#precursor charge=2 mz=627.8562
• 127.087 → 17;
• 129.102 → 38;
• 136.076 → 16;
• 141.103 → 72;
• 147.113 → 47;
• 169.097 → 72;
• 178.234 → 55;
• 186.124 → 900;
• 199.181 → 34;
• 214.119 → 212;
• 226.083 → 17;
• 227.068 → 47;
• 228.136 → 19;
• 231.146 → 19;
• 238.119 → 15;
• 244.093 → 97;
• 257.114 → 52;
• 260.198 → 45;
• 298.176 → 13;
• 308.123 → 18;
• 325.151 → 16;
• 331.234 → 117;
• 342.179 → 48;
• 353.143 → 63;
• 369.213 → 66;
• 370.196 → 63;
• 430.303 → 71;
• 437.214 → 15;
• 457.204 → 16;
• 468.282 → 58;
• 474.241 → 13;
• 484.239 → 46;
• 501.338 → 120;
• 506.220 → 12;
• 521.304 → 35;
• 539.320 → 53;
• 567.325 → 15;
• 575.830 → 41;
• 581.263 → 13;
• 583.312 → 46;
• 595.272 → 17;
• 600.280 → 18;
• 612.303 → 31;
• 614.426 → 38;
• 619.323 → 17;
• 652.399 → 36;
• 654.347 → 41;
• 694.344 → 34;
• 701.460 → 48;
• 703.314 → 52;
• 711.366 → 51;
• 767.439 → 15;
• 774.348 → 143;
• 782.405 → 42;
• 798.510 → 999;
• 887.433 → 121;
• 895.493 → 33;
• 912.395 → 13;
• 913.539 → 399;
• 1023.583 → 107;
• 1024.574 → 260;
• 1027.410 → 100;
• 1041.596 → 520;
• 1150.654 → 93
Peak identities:
147.113,y1
260.198,y2
331.234,y3
430.303,y4
501.338,y5
614.426,y6
701.460,y7
798.510,y8
913.539,y9
1041.596,y10
521.304,y10++
214.119,b2
342.179,b3
457.204,b4
129.102,y1-H2O
1023.583,y10-H2O
1024.574,y10-NH3
325.151,b3-NH3
186.124,a2
228.136,internal VQ
244.093,internal QD
298.176,internal PSI
369.213,internal PSIA
468.282,internal PSIAV
539.320,internal PSIAVA
Possible sequences:
* NVQDPSIAVALK (confidence 99%)
Modified residues: none | Molecular formula: C55H95N15O18 | Theoretical neutral mass: 1253.6980 Da | Cleavages seen: 10 of 11 | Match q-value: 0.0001 | Stretches of unproven order: N1-V2

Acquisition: Species in the dataset: Spodoptera frugiperda and Trichoplusia ni. Experimental condition: strain: High Five; material: cells; extract: tryptic peptides, high pH reversed-phase prefractionated; method: MaxQuant Andromeda peak list, HCD FTMS. The peptides result from digestion with trypsin. Fragments with a clear isotope pattern were recalculated as singly charged ions.